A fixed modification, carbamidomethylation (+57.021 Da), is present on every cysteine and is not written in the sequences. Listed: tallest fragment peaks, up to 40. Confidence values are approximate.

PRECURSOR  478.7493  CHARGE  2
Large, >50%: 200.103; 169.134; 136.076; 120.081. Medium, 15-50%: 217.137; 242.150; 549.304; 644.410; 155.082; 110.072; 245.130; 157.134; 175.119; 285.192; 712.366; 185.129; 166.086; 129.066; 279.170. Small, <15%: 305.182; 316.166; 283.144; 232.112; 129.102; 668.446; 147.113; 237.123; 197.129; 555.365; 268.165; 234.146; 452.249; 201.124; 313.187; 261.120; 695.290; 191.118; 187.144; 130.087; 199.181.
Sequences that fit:
1. LMYPFASK: almost certain, 99%
Modified residues: none
Formula: C46H69N9O11S
Error: +0.3 ppm
Explained intensity: 37%
Precursor neutral mass: 955.484 Da
Stretches of unproven order: L1-M2
Assignments: {"Imm-Y": 136.076, "Imm-F": 120.081, "a2": 217.137, "y5": 549.304, "b2": 245.130, "y6": 712.366, "y3": 305.182, "internal PFA": 316.166, "y1-H2O": 129.102, "y1": 147.113, "y2": 234.146, "y4": 452.249, "y1-NH3": 130.087}

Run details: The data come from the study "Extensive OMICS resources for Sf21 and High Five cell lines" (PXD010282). The study covers Spodoptera frugiperda and Trichoplusia ni. Conditions of this sample: strain: Sf21; material: cells; extract: tryptic peptides, high pH reversed-phase prefractionated; method: MaxQuant Andromeda peak list, HCD FTMS. The protease here was trypsin. Where isotope peaks gave a fragment's charge, it was converted to its singly charged m/z.